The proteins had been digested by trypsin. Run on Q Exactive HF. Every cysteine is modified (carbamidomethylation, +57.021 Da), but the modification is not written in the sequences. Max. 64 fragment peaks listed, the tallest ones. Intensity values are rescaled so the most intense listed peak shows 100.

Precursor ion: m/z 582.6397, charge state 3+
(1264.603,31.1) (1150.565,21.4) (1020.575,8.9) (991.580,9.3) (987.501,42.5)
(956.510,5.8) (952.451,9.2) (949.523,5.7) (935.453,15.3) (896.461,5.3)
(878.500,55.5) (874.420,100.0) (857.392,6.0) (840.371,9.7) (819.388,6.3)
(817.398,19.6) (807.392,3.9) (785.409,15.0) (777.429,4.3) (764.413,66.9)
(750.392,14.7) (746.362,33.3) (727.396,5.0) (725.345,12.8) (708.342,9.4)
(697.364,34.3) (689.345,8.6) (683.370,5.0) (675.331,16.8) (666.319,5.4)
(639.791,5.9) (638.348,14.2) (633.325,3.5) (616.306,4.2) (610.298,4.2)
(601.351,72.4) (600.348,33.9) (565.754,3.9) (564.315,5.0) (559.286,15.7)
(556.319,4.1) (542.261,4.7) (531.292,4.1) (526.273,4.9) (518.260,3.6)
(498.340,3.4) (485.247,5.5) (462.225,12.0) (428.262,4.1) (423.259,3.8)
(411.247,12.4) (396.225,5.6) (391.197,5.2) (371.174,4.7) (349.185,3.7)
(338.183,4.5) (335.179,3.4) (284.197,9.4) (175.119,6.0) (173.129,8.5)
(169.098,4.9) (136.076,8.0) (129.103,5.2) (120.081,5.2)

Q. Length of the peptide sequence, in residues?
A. The peptide has 16 residues.

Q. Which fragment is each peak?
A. imm(Y) 136.076, a2 173.129, y1 175.119, internal-INY 391.197, internal-PAIN 396.225, y3 411.247, y9-H2O++ 485.247, y4 526.273, internal-PAINY 559.286, y5 689.345, y6 746.362, y7 817.398, y8-NH3 857.392, y8 874.420, y9 987.501, y10 1150.565, y11 1264.603

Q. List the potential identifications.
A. TVPAINYLGAGYDHVR [99%]